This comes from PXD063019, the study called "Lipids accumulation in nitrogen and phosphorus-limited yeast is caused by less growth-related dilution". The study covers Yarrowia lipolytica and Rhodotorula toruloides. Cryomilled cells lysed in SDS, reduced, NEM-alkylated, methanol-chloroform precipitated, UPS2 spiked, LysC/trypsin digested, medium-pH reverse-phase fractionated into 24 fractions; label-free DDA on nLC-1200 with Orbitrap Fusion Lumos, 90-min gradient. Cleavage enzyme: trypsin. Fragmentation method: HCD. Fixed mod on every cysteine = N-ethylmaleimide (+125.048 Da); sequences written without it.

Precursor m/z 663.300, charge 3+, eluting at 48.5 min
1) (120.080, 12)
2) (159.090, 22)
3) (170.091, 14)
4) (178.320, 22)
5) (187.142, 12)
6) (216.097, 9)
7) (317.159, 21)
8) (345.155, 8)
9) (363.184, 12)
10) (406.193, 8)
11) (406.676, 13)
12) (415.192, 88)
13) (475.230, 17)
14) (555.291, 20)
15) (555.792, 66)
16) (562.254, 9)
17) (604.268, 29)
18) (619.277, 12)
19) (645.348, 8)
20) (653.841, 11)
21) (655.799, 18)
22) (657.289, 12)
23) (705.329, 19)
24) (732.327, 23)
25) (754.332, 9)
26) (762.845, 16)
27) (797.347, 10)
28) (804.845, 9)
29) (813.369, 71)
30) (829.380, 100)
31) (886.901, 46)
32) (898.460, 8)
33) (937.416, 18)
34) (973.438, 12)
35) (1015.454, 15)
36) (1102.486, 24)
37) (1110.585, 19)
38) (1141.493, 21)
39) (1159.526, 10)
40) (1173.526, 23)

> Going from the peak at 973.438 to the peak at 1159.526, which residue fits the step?
Gap 186.088: tryptophan (W), residue mass 186.079.

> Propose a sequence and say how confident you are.
GGTFTDVHASWPQENGER
Confidence in the match: 99%

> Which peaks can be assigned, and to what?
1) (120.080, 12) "immonium F"
2) (159.090, 22) "immonium W"
3) (170.091, 14) "unassigned"
4) (178.320, 22) "unassigned"
5) (187.142, 12) "unassigned"
6) (216.097, 9) "b3"
7) (317.159, 21) "unassigned"
8) (345.155, 8) "b4-H2O"
9) (363.184, 12) "unassigned"
10) (406.193, 8) "y7-H2O²⁺"
11) (406.676, 13) "y7-NH3²⁺"
12) (415.192, 88) "y7²⁺"
13) (475.230, 17) "y4"
14) (555.291, 20) "unassigned"
15) (555.792, 66) "unassigned"
16) (562.254, 9) "unassigned"
17) (604.268, 29) "y5"
18) (619.277, 12) "unassigned"
19) (645.348, 8) "unassigned"
20) (653.841, 11) "unassigned"
21) (655.799, 18) "y11²⁺"
22) (657.289, 12) "p-H2O³⁺"
23) (705.329, 19) "y12²⁺"
24) (732.327, 23) "y6"
25) (754.332, 9) "y13-NH3²⁺"
26) (762.845, 16) "y13²⁺"
27) (797.347, 10) "b8-H2O"
28) (804.845, 9) "y14-NH3²⁺"
29) (813.369, 71) "y14²⁺"
30) (829.380, 100) "y7"
31) (886.901, 46) "y15²⁺"
32) (898.460, 8) "unassigned"
33) (937.416, 18) "y16²⁺"
34) (973.438, 12) "b10"
35) (1015.454, 15) "y8"
36) (1102.486, 24) "y9"
37) (1110.585, 19) "unassigned"
38) (1141.493, 21) "b11-H2O"
39) (1159.526, 10) "b11"
40) (1173.526, 23) "y10"

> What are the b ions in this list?
b3, b10 and b11.

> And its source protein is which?
5-oxoprolinase (AAT19DRAFT_9537, A0A2T0A2F7, Rhodotorula toruloides), residues 22 to 39.